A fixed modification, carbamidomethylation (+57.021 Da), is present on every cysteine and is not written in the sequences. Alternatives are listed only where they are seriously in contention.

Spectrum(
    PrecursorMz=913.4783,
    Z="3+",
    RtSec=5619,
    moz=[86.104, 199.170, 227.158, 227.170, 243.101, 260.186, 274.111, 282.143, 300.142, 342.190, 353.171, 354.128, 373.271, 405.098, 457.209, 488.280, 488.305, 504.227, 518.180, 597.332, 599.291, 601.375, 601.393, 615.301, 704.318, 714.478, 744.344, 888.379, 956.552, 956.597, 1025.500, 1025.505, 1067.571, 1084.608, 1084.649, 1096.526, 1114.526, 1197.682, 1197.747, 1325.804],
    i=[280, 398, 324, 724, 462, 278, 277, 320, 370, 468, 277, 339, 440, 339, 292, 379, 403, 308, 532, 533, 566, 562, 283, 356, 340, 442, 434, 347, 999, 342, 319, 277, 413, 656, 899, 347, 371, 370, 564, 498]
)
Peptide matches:
#1 LLICDEPTTALDAQIQNQILDLLK - 90%
Modified residues: only the fixed ones | Molecular formula: C120H204N30O40S | Precursor mass error: -16.1 ppm | Bonds covered: 6 of 23 | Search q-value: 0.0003 | Residues whose order the peaks leave open: L1-A10, L11-A13, Q14-I15, Q16-Q18, D21-K24
Ion assignments: y4 = 488.305 | y5 = 601.393 | y6 = 714.478 | b9-H2O = 1025.500 | y9 = 1084.649 | b10-H2O = 1096.526 | b10 = 1114.526 | y11 = 1325.804

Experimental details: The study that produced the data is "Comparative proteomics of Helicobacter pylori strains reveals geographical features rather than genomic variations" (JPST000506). Digestion was done with trypsin.